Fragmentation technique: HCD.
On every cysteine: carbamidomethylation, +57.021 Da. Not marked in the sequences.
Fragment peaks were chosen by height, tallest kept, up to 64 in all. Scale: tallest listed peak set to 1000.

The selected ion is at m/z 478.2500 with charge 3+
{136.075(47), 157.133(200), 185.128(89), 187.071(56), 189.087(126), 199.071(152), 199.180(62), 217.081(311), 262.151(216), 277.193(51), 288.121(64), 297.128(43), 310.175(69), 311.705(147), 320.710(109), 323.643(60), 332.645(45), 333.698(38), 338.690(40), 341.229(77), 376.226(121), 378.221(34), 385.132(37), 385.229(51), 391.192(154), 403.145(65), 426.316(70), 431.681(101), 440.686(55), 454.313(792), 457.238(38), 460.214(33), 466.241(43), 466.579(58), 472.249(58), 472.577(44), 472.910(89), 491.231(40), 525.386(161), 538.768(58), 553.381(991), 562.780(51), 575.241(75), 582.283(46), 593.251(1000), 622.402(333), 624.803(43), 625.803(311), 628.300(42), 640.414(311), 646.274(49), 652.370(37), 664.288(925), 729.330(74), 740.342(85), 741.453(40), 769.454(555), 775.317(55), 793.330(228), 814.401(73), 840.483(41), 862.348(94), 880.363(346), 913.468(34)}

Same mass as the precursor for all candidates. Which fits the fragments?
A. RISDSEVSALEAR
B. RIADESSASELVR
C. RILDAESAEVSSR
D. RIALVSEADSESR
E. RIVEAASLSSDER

D - RIALVSEADSESR. Matched b and y ions by option: 3 for A, 2 for B, 2 for C, 19 for D and 4 for E.

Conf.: 99%
Labelled peaks: 157.133 -> int IA-28; 185.128 -> int IA; 187.071 -> int AD; 189.087 -> int SE-28; 199.071 -> int SE-18; 217.081 -> int SE; 262.151 -> y2; 277.193 -> b5^2; 288.121 -> y5-18^2; 297.128 -> y5^2; 311.705 -> b6-18^2; 320.710 -> b6^2; 323.643 -> y6-18^2; 332.645 -> y6^2; 341.229 -> b3; 376.226 -> b7-18^2; 385.229 -> b7^2; 391.192 -> y3; 403.145 -> int SEAD; 426.316 -> a4; 431.681 -> y8-18^2; 440.686 -> y8^2; 454.313 -> b4; 460.214 -> y4-18; 472.249 -> precursor-18^3; 472.577 -> precursor-17^3; 525.386 -> a5; 553.381 -> b5; 575.241 -> y5-18; 582.283 -> y11^2; 593.251 -> y5; 622.402 -> b6-18; 640.414 -> b6; 646.274 -> y6-18; 664.288 -> y6; 769.454 -> b7; 775.317 -> y7-18; 793.330 -> y7; 840.483 -> b8; 862.348 -> y8-18; 880.363 -> y8